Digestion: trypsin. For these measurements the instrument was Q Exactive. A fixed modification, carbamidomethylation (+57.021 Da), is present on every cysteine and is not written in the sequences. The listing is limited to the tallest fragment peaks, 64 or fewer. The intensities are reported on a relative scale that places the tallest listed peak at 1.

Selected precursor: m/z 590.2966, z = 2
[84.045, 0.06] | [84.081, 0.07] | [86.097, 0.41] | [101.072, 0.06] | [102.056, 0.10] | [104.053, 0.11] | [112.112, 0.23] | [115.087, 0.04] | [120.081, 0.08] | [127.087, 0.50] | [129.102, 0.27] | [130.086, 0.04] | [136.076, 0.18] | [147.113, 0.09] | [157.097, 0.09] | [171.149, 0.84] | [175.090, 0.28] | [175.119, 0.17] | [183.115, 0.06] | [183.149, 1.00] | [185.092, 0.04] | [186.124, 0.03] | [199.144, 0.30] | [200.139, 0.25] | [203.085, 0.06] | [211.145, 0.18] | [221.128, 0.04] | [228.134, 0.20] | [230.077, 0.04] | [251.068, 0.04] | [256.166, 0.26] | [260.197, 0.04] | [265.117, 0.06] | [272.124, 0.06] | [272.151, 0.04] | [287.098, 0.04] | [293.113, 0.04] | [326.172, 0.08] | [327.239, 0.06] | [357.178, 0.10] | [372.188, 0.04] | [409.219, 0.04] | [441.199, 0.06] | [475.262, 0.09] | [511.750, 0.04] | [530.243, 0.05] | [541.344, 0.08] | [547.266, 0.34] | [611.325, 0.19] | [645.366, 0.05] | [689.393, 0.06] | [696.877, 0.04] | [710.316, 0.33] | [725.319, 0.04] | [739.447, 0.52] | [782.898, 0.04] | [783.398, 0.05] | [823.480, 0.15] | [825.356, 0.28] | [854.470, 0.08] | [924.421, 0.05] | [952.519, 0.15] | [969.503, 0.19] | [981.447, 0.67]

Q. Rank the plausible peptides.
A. VVGVDYPMSGR (0.99)

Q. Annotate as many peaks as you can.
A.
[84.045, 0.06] ? | [84.081, 0.07] ? | [86.097, 0.41] ? | [101.072, 0.06] ? | [102.056, 0.10] ? | [104.053, 0.11] Imm-M | [112.112, 0.23] ? | [115.087, 0.04] ? | [120.081, 0.08] ? | [127.087, 0.50] ? | [129.102, 0.27] ? | [130.086, 0.04] ? | [136.076, 0.18] Imm-Y | [147.113, 0.09] ? | [157.097, 0.09] ? | [171.149, 0.84] a2+ | [175.090, 0.28] ? | [175.119, 0.17] y1+ | [183.115, 0.06] ? | [183.149, 1.00] ? | [185.092, 0.04] ? | [186.124, 0.03] ? | [199.144, 0.30] b2+ | [200.139, 0.25] ? | [203.085, 0.06] ? | [211.145, 0.18] ? | [221.128, 0.04] ? | [228.134, 0.20] ? | [230.077, 0.04] ? | [251.068, 0.04] ? | [256.166, 0.26] b3+ | [260.197, 0.04] ? | [265.117, 0.06] ? | [272.124, 0.06] int. GVD | [272.151, 0.04] ? | [287.098, 0.04] ? | [293.113, 0.04] ? | [326.172, 0.08] ? | [327.239, 0.06] ? | [357.178, 0.10] ? | [372.188, 0.04] ? | [409.219, 0.04] ? | [441.199, 0.06] ? | [475.262, 0.09] ? | [511.750, 0.04] ? | [530.243, 0.05] y5-NH3+ | [541.344, 0.08] ? | [547.266, 0.34] y5+ | [611.325, 0.19] ? | [645.366, 0.05] ? | [689.393, 0.06] ? | [696.877, 0.04] ? | [710.316, 0.33] ? | [725.319, 0.04] ? | [739.447, 0.52] ? | [782.898, 0.04] ? | [783.398, 0.05] ? | [823.480, 0.15] ? | [825.356, 0.28] y7+ | [854.470, 0.08] ? | [924.421, 0.05] y8+ | [952.519, 0.15] ? | [969.503, 0.19] ? | [981.447, 0.67] y9+

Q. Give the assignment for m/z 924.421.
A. The peak at m/z 924.421 is y8+: the last 8 residues (VDYPMSGR), charge 1+.

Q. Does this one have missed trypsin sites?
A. Count: 0.